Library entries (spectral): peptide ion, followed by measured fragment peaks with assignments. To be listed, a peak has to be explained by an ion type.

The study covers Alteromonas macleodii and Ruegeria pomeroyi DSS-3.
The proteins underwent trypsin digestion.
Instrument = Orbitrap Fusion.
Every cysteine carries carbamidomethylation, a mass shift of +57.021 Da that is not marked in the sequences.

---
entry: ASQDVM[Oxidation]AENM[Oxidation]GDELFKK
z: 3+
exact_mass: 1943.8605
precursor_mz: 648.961
mzs: [159.076, 269.124, 275.207, 331.124, 362.137, 402.160, 422.276, 535.359, 690.825, 722.825, 723.323, 797.875, 829.876, 836.450, 983.480, 1033.530, 1097.529, 1297.608, 1298.600]
intensities: [99, 41, 95, 66, 61, 50, 79, 40, 69, 75, 79, 60, 52, 100, 41, 52, 89, 41, 42]
label: ["b2", "b3-H2O", "y2", "int. SQD", "int. DVM[Oxidation]", "b4", "y3", "y4", "y12-CH4SO 2+", "y12 2+", "y12 2+ iso1", "y14-CH4SO 2+", "y14 2+", "y7", "y8", "y9-CH4SO", "y9", "y11", "y11 iso1"]
Confidence: secure

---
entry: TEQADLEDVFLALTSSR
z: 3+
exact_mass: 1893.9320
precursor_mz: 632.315
mzs: [157.133, 158.092, 175.119, 185.128, 187.144, 197.129, 200.102, 201.123, 203.102, 215.138, 229.118, 231.097, 233.164, 243.133, 245.076, 258.107, 261.159, 262.151, 300.154, 315.129, 329.144, 332.156, 349.183, 358.162, 359.156, 430.193, 432.219, 433.204, 450.230, 527.211, 545.219, 545.302, 563.314, 616.340, 634.351, 658.301, 747.437, 894.499, 902.376, 983.431, 984.440, 1001.439, 1108.595, 1148.501, 1149.511]
intensities: [28, 8, 20, 22, 9, 6, 6, 11, 15, 11, 4, 13, 12, 7, 6, 14, 13, 10, 6, 11, 6, 7, 29, 9, 13, 7, 4, 6, 50, 7, 14, 7, 60, 9, 100, 12, 40, 29, 24, 7, 8, 16, 7, 8, 9]
label: ["int. LA-CO", "y1-NH3", "y1", "int. LA", "int. LT-CO", "int. LT-H2O", "int. QA", "int. DL-CO", "a2", "int. LT", "int. DL", "b2", "int. FL-CO", "int. LE", "int. ED", "int. EQ", "int. FL", "y2", "int. ADL", "int. QAD", "int. EQA", "y3-NH3", "y3", "int. DLE", "b3", "b4", "y4-H2O", "y4-NH3", "y4", "b5-H2O", "b5", "y5-H2O", "y5", "y6-H2O", "y6", "b6", "y7", "y8", "b8", "b9-H2O", "b9-H2O iso1", "b9", "y10", "b10", "b10 iso1"]
Confidence: secure

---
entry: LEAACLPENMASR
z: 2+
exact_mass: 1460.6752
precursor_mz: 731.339
mzs: [175.119, 215.139, 243.133, 272.123, 303.111, 314.170, 341.146, 357.214, 385.207, 578.268, 787.339, 804.365, 917.449, 1077.482, 1148.513, 1219.548]
intensities: [18, 26, 43, 5, 17, 35, 7, 4, 7, 10, 5, 100, 22, 24, 12, 15]
label: ["y1", "a2", "b2", "int. EAA", "int. AAC", "b3", "int. PEN", "a4", "b4", "y5", "y7-NH3", "y7", "y8", "y9", "y10", "y11"]
Confidence: probable